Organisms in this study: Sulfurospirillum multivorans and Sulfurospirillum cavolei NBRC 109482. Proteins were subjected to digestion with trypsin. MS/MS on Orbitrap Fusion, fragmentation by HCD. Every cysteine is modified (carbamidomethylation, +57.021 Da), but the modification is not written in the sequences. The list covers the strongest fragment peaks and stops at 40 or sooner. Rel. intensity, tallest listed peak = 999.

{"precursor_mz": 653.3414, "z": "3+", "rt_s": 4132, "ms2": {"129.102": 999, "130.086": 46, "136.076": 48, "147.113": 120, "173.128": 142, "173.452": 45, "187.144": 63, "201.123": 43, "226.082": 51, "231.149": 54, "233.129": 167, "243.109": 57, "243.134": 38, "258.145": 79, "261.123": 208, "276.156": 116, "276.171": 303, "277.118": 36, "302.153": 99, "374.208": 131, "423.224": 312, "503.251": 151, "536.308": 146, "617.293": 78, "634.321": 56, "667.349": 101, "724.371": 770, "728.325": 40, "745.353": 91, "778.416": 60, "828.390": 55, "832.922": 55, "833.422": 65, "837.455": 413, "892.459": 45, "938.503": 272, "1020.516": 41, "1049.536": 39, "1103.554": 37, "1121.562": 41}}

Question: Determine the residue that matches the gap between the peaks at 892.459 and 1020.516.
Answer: Between the peaks lies a gap of 128.057, matching glutamine (Q), for which the residue mass is 128.059.

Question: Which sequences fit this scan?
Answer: FKPYLENQTLGMIFEK [confident]

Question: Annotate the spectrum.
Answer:
- 147.113: y1
- 276.156: y2
- 423.224: y3
- 536.308: y4
- 667.349: y5
- 724.371: y6
- 837.455: y7
- 938.503: y8
- 276.171: b2
- 778.416: b6
- 892.459: b7
- 1020.516: b8
- 1121.562: b9
- 129.102: y1-H2O
- 130.086: y1-NH3
- 258.145: y2-H2O
- 1049.536: y9-NH3
- 1103.554: b9-H2O
- 832.922: b14-H2O++
- 833.422: b14-NH3++
- 233.129: internal-PY-CO
- 243.109: internal-NQ
- 243.134: internal-LE
- 261.123: internal-PY
- 277.118: internal-FE
- 302.153: internal-LGM
- 374.208: internal-PYL
- 503.251: internal-PYLE
- 617.293: internal-PYLEN
- 745.353: internal-PYLENQ
- 136.076: immonium Y

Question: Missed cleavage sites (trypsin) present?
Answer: No.

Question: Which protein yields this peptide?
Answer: Ornithine carbamoyltransferase (argF, A0A2D3W6B7, Sulfurospirillum cavolei), residues 34 to 49 (shared; other genes: 1).